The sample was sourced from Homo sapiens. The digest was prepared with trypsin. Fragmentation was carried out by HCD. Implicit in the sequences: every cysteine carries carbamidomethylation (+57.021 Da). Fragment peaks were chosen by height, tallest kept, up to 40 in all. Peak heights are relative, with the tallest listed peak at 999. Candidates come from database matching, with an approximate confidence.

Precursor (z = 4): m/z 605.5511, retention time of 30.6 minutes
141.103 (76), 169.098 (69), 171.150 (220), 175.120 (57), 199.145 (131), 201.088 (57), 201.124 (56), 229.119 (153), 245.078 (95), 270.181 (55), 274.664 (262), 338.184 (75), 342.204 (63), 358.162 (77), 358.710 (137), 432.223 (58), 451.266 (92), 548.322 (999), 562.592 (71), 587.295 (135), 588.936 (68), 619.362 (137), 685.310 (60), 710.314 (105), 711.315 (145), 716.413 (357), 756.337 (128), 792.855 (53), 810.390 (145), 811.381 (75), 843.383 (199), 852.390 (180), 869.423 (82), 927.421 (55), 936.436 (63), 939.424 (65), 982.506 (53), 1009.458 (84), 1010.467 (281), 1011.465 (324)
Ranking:
1) EDLNDKEKKDEEETPAPIYR | 0.90
Mods: none; Explained intensity: 57%; Species: Homo sapiens
Peak assignments:
  175.120 y1
  338.184 y2
  451.266 y3
  548.322 y4
  274.664 y4^2+
  619.362 y5
  716.413 y6
  358.710 y6^2+
  245.078 b2
  358.162 b3
  852.390 b14^2+
  936.436 b16^2+
  792.855 b13-H2O^2+
  843.383 b14-H2O^2+
  927.421 b16-H2O^2+
  141.103 internal-PA-CO
  169.098 internal-PA
  201.124 internal-DL-CO
  229.119 internal-DL